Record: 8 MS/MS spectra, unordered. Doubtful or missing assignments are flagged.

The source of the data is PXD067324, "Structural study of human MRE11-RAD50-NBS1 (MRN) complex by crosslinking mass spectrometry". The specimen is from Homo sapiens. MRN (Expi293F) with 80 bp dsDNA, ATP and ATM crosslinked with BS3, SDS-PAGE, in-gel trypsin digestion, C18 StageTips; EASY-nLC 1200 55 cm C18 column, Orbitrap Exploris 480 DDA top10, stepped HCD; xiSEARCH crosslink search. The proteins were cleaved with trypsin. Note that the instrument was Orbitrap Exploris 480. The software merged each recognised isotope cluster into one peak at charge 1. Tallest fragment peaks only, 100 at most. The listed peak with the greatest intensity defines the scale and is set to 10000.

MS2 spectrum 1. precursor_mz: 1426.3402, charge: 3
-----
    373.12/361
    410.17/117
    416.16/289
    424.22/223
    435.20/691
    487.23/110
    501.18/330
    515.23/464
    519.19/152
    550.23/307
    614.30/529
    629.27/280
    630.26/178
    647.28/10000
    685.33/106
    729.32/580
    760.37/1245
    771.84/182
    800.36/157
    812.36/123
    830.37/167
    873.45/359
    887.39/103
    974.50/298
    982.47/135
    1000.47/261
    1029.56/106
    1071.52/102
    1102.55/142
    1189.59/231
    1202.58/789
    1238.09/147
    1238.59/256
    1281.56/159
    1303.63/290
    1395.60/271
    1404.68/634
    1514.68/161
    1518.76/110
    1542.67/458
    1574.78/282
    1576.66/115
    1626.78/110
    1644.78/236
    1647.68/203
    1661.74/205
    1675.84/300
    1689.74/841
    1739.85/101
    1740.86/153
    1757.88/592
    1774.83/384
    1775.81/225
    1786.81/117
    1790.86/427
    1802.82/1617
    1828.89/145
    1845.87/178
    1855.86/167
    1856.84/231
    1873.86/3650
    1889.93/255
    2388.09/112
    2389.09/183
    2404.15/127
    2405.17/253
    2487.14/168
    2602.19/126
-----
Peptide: LITEENEEEH[Carbamidomethyl]NFFLAPGTC[Carbamidomethyl]VVDTGITNSQTLIPDC[Carbamidomethyl]QK
Confidence in the match: 40%
Alternative assignments: LITEENEEE[Carbamidomethyl]HNFFLAPGTC[Carbamidomethyl]VVDTGITNSQTLIPDC[Carbamidomethyl]QK (10%); LITEENEE[Carbamidomethyl]EHNFFLAPGTC[Carbamidomethyl]VVDTGITNSQTLIPDC[Carbamidomethyl]QK (10%)
Precursor neutral mass: 4275.999 Da
Ions assigned (first sequence):
373.12	internal PDC[Carbamidomethyl]
416.16	internal PGTC[Carbamidomethyl]
435.20	y3
501.18	internal PDC[Carbamidomethyl]Q
515.23	internal PGTC[Carbamidomethyl]V
550.23	y4
614.30	internal PGTC[Carbamidomethyl]VV
629.27	y5-H2O
630.26	y5-NH3
647.28	y5
760.37	y6
771.84	b12^2
812.36	b7-NH3
873.45	y7
974.50	y8
1102.55	y9
1189.59	y10
1202.58	y22^2
1238.09	y23^2
1238.59	y23^2 M+1
1281.56	b10
1303.63	y11
1395.60	b11
1404.68	y12
1514.68	a12
1542.67	b12
1574.78	y14
1661.74	a13
1675.84	y15
1689.74	b13
1774.83	a14
1790.86	y16
1802.82	b14
1845.87	a15
1855.86	b15-H2O
1856.84	b15-NH3
1873.86	b15
1889.93	y17
2388.09	b20
2389.09	b20 M+1
2404.15	y22
2405.17	y22 M+1
2487.14	b21
2602.19	b22

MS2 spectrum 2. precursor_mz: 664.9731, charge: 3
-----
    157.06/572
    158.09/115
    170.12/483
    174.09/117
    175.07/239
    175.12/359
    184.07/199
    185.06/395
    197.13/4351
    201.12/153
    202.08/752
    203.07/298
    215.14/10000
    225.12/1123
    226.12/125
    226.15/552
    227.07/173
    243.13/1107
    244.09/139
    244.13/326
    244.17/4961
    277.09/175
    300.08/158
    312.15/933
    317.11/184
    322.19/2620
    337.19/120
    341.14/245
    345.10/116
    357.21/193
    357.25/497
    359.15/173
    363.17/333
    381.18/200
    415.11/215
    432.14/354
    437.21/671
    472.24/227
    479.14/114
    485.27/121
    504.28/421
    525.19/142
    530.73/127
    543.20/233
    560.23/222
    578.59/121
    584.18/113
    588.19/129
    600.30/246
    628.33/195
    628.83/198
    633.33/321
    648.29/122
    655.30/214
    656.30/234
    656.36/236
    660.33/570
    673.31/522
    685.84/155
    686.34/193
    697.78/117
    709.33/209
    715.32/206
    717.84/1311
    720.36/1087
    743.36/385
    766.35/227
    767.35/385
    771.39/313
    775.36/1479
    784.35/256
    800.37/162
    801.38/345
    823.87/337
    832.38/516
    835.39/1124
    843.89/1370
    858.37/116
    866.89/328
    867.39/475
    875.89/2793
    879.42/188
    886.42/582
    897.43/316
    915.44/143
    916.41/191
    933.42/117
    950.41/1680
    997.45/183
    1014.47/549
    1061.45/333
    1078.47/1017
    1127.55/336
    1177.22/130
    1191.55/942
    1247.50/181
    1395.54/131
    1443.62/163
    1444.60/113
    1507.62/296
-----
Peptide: EISNN[Deamidated]DKLQDDSEM[Oxidation]LPK
Confidence in the match: 98%
Alternative assignments: none
Calculated monoisotopic mass: 1991.8994 Da; From protein: Nibrin (NBN, O60934); Precursor neutral mass: 1991.897 Da
Ions assigned:
174.09	internal SN-CO
175.07	internal DS-CO
184.07	internal SN-H2O
185.06	internal DS-H2O
201.12	internal IS
202.08	internal SN
203.07	internal DS
215.14	a2
225.12	b2-H2O
226.15	y2-H2O
243.13	b2
244.09	internal QD
244.13	y4-NH3^2
244.17	y2
277.09	internal EM[Oxidation]
312.15	b3-H2O
317.11	internal SNN[Deamidated]
345.10	internal NN[Deamidated]D
357.21	internal DKL
357.25	y3
359.15	internal N[Deamidated]DK
432.14	internal SNN[Deamidated]D
472.24	internal N[Deamidated]DKL
479.14	internal DSEM[Oxidation]
485.27	internal DKLQ
504.28	y4
530.73	y9-H2O^2
628.33	y11-CH4SO^2
628.83	y11-CH4SO^2 M+1
633.33	y5
656.36	y6-CH4SO
660.33	y11^2
685.84	y12-CH4SO^2
686.34	y12-CH4SO^2 M+1
709.33	y12-NH3^2
717.84	y12^2
720.36	y6
743.36	y13-CH4SO^2
766.35	y13-H2O^2
771.39	y7-CH4SO
775.36	y13^2
784.35	b7-H2O
800.37	y14-CH4SO^2
823.87	y14-NH3^2
832.38	y14^2
835.39	y7
843.89	y15-CH4SO^2
866.89	y15-H2O^2
867.39	y15-NH3^2
875.89	y15^2
886.42	y8-CH4SO
897.43	b8-H2O
915.44	b8
950.41	y8
1014.47	y9-CH4SO
1061.45	y9-NH3
1078.47	y9
1127.55	y10-CH4SO
1191.55	y10

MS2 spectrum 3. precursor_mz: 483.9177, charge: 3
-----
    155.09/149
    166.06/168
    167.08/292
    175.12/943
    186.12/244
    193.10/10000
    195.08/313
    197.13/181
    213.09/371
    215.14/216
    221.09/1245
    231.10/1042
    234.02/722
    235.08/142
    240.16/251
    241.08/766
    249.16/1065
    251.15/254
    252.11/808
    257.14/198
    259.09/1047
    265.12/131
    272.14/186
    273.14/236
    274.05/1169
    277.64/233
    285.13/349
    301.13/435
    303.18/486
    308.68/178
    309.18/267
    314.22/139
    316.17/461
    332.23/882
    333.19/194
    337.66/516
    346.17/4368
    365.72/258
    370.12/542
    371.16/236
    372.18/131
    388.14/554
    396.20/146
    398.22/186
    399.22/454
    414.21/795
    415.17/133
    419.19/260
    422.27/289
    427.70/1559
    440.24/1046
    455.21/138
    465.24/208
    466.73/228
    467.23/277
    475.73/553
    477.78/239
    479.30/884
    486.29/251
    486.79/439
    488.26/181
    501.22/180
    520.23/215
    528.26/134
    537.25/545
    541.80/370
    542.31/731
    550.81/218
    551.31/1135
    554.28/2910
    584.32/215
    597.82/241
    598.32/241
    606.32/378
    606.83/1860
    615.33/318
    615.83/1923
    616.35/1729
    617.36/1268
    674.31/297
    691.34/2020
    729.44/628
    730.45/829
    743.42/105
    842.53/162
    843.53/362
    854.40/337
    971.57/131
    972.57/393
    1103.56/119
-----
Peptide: GYEEEIIHFK[Carbamidomethyl]K
Confidence in the match: 65%
Alternative assignments: GYEEEIIHFKK[Carbamidomethyl] (10%)
Precursor neutral mass: 1448.731 Da
Ions assigned (first sequence):
193.10	a2
221.09	b2
308.68	y4^2
314.22	y2-H2O
332.23	y2
370.12	internal EEE-H2O
372.18	internal EEI
388.14	internal EEE
398.22	internal IHF
479.30	y3
486.29	y7^2
501.22	internal EEEI
541.80	y8-H2O^2
550.81	y8^2
606.32	y9-H2O^2
615.33	y9^2
729.44	y5
842.53	y6
971.57	y7

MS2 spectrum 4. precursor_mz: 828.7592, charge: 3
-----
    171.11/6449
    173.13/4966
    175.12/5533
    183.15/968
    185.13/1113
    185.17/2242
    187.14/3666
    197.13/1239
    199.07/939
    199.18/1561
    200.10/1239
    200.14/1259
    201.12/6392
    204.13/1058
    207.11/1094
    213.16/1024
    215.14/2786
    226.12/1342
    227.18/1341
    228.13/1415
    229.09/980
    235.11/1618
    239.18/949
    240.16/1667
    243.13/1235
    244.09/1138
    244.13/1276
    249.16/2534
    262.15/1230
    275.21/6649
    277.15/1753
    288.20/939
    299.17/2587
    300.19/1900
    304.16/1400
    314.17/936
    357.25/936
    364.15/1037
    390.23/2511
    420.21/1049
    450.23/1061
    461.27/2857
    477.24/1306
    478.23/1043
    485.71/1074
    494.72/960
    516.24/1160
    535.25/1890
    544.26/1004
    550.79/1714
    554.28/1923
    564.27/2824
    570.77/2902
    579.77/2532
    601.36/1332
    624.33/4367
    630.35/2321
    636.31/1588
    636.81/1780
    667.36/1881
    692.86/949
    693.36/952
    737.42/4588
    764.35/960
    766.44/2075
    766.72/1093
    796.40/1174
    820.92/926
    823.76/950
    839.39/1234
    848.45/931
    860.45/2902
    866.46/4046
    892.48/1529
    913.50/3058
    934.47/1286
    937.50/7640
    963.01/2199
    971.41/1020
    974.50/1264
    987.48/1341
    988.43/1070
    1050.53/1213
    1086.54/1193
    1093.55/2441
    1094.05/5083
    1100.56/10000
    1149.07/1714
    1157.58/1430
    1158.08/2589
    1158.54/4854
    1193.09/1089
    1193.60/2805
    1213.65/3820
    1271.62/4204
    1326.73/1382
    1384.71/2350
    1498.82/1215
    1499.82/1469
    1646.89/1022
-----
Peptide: VAQSC[Propionamide]AAHFTALLYAEIYADKK
Confidence in the match: 70%
Alternative assignments: none
Precursor neutral mass: 2483.256 Da
Ions assigned:
171.11	b2
185.13	internal AL
199.18	internal LL-CO
200.10	internal AQ
207.11	internal YA-CO
215.14	internal EI-CO
227.18	internal LL
235.11	internal YA
243.13	internal EI
244.13	internal DK
249.16	internal LY-CO
275.21	y2
277.15	internal LY
299.17	b3
314.17	internal AEI
364.15	internal YAE
390.23	y3
461.27	y4
477.24	internal LYAE
478.23	internal YADK
535.25	b10-H2O^2
544.26	b10^2
550.79	y9^2
570.77	b11-H2O^2
579.77	b11^2
624.33	y5
636.31	b12^2
636.81	b12^2 M+1
692.86	b13^2
693.36	b13^2 M+1
737.42	y6
839.39	b8
848.45	y7-H2O
866.46	y7
937.50	y8
963.01	y17^2
1093.55	y19^2
1094.05	y19^2 M+1
1100.56	y9
1149.07	y20-NH3^2
1157.58	y20^2
1158.08	y20^2 M+1
1158.54	b11
1193.09	y21^2
1193.60	y21^2 M+1
1213.65	y10
1271.62	b12
1326.73	y11
1384.71	b13
1498.82	y13
1499.82	y13 M+1

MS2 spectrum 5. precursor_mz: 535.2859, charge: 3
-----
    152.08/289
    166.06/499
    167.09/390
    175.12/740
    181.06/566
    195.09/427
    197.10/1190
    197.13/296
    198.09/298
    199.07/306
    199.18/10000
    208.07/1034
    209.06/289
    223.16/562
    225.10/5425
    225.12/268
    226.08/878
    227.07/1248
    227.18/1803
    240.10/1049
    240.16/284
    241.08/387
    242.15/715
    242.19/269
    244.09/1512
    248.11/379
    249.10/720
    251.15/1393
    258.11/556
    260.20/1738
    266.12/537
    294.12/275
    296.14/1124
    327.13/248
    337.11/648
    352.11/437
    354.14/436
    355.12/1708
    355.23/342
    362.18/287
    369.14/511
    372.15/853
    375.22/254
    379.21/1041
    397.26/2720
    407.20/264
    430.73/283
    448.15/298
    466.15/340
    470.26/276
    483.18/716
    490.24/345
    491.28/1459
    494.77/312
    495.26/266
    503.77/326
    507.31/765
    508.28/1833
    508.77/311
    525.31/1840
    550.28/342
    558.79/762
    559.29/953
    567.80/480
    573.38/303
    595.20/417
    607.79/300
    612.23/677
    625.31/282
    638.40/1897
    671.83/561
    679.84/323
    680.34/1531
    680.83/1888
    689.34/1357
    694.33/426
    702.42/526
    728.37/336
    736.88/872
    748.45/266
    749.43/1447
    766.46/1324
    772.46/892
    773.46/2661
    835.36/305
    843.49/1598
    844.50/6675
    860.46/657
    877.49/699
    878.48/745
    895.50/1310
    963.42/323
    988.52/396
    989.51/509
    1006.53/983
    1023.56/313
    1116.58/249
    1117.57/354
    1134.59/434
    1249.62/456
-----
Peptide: unknown
Precursor neutral mass: 1602.836 Da

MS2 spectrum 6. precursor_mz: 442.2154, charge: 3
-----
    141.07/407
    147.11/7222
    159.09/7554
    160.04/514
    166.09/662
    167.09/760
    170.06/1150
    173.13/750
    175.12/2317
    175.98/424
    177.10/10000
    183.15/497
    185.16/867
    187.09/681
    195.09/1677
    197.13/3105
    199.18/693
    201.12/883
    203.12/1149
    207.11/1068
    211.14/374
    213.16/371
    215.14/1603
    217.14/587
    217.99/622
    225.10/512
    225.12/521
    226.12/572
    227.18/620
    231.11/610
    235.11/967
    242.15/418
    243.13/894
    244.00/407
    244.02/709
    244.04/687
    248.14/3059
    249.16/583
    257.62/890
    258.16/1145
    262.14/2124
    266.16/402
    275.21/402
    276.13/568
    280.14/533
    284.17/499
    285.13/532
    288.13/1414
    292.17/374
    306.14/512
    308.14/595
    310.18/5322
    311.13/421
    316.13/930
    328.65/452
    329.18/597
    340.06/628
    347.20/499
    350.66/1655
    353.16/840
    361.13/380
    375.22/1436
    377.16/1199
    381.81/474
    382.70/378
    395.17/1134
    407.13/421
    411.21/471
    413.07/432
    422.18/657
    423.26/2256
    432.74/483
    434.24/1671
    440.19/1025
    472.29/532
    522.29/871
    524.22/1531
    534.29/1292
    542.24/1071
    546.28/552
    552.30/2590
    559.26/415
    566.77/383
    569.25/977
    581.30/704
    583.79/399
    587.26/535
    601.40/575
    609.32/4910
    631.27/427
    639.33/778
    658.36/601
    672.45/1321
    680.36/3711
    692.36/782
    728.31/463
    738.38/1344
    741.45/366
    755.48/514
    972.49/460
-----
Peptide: TGH[Carbamidomethyl]SFWEIYK
Confidence in the match: 50%
Alternative assignments: [Carbamidomethyl]-TGHSFWEIYK (20%)
Precursor neutral mass: 1323.624 Da
Ions assigned (first sequence):
141.07	b2-H2O
147.11	y1
159.09	W immonium
292.17	y2-H2O
310.18	y2
353.16	b3
422.18	b4-H2O
423.26	y3
440.19	b4
534.29	y4-H2O
552.30	y4
559.26	a5
569.25	b5-H2O
583.79	y8^2
587.26	b5
738.38	y5
972.49	y7

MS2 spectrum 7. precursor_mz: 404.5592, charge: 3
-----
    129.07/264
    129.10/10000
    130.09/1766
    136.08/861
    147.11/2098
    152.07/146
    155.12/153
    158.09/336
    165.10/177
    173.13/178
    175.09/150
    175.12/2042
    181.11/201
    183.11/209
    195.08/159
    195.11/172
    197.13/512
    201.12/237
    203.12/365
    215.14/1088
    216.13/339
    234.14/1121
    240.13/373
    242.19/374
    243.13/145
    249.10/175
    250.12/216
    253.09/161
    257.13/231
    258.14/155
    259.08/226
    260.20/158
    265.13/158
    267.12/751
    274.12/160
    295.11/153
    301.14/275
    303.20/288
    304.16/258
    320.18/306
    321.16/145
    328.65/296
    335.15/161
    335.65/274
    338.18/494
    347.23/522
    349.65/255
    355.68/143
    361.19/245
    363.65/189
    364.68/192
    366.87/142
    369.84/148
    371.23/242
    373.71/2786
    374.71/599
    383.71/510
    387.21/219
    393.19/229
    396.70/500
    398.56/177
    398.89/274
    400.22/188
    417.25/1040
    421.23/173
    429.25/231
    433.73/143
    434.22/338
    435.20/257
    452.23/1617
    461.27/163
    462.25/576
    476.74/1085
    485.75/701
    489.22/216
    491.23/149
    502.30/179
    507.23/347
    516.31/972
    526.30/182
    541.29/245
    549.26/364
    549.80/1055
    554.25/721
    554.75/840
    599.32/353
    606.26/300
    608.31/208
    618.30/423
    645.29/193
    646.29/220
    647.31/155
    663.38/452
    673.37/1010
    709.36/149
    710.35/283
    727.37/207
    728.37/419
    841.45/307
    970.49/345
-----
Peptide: LKEIEHN[Deamidated]LSK
Confidence in the match: 98%
Alternative assignments: none
Calculated monoisotopic mass: 1210.6558 Da; From protein: DNA repair protein RAD50 (RAD50, Q92878); Precursor neutral mass: 1210.656 Da
Ions assigned:
129.10	y1-H2O
130.09	y1-NH3
147.11	y1
216.13	y2-H2O
234.14	y2
242.19	b2
347.23	y3
355.68	y6-H2O^2
364.68	y6^2
366.87	y9^3
371.23	b3
398.56	precursor-H2O^3
398.89	precursor-NH3^3
421.23	y7^2
462.25	y4
476.74	y8-H2O^2
485.75	y8^2
541.29	y9-NH3^2
549.80	y9^2
599.32	y5
710.35	y6-H2O
728.37	y6
841.45	y7
970.49	y8

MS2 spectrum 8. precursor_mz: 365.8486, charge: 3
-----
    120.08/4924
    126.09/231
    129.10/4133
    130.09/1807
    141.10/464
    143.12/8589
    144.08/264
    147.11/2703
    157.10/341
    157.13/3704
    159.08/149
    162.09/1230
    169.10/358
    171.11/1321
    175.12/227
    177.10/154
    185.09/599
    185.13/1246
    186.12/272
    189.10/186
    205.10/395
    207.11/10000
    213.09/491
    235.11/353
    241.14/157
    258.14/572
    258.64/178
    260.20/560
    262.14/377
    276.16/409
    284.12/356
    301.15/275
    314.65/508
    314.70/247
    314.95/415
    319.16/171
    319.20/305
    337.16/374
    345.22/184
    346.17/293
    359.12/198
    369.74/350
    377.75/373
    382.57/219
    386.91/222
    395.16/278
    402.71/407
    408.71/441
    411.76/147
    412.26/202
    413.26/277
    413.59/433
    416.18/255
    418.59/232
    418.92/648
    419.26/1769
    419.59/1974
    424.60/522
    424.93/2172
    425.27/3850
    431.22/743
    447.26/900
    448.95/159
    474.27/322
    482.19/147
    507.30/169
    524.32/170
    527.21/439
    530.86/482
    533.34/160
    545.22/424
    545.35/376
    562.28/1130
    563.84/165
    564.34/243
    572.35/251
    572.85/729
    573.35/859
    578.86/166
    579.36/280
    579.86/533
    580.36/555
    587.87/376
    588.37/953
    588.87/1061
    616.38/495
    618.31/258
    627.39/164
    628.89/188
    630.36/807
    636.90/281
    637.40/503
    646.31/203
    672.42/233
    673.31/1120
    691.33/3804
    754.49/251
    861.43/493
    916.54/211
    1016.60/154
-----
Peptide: SFGIEDK[Carbamidomethyl]DK
Confidence in the match: 45%
Alternative assignments: SFGIEDKD[Carbamidomethyl]K (30%)
Precursor neutral mass: 1094.524 Da
Ions assigned (first sequence):
120.08	F immonium
129.10	y1-H2O
130.09	y1-NH3
147.11	y1
207.11	a2
235.11	b2
262.14	y2
337.16	y5-H2O^2
346.17	y5^2
402.71	y6^2
416.18	internal DK[Carbamidomethyl]D
431.22	y7^2
447.26	y3
545.22	internal EDK[Carbamidomethyl]D
562.28	y4
673.31	y5-H2O
691.33	y5
861.43	y7